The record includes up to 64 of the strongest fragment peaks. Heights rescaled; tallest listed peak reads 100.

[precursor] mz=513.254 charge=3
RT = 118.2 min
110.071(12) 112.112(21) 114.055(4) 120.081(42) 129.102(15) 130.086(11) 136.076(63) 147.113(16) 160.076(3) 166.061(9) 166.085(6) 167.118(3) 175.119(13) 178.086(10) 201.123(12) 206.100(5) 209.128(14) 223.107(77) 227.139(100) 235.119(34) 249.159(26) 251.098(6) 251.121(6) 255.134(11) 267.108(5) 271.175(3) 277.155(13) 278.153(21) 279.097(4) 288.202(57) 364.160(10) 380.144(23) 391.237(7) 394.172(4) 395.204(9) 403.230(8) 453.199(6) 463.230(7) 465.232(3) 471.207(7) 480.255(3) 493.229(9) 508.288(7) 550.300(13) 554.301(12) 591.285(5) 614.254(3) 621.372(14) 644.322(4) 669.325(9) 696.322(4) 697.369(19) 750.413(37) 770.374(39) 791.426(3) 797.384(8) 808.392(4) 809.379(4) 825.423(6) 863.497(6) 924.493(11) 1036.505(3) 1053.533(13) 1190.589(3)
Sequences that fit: {"SYPHEVQFFDLR": "99%"}
Share of listed intensity explained: 40% | Protein: Chaperone Ric-8A (Ric8a, Q3TIR3) | Location: 155-166 | Species: Mus musculus | Precursor neutral mass: 1536.740 Da
Matched peaks:
110.071(12) [immonium H] 112.112(21) [?] 114.055(4) [?] 120.081(42) [immonium F] 129.102(15) [?] 130.086(11) [?] 136.076(63) [immonium Y] 147.113(16) [?] 160.076(3) [?] 166.061(9) [?] 166.085(6) [?] 167.118(3) [?] 175.119(13) [y1] 178.086(10) [?] 201.123(12) [?] 206.100(5) [?] 209.128(14) [?] 223.107(77) [a2] 227.139(100) [?] 235.119(34) [?] 249.159(26) [?] 251.098(6) [?] 251.121(6) [?] 255.134(11) [?] 267.108(5) [?] 271.175(3) [y2-NH3] 277.155(13) [?] 278.153(21) [?] 279.097(4) [?] 288.202(57) [y2] 364.160(10) [int(PHE)] 380.144(23) [?] 391.237(7) [?] 394.172(4) [?] 395.204(9) [?] 403.230(8) [y3] 453.199(6) [?] 463.230(7) [int(PHEV)] 465.232(3) [?] 471.207(7) [?] 480.255(3) [?] 493.229(9) [?] 508.288(7) [?] 550.300(13) [y4] 554.301(12) [?] 591.285(5) [int(PHEVQ)] 614.254(3) [b5] 621.372(14) [?] 644.322(4) [y10++] 669.325(9) [?] 696.322(4) [?] 697.369(19) [y5] 750.413(37) [?] 770.374(39) [?] 791.426(3) [?] 797.384(8) [?] 808.392(4) [y6-NH3] 809.379(4) [?] 825.423(6) [y6] 863.497(6) [?] 924.493(11) [y7] 1036.505(3) [y8-NH3] 1053.533(13) [y8] 1190.589(3) [y9]

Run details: organism=Mus musculus. Conditions of this sample: material: whole brain lysate immunoprecipitate; treatment: anti-Gαo IP, GTPγS; dose: 100 µM nucleotide; extract: gel plug in-gel tryptic digest. enzyme=trypsin. These spectra were measured on Q Exactive Plus.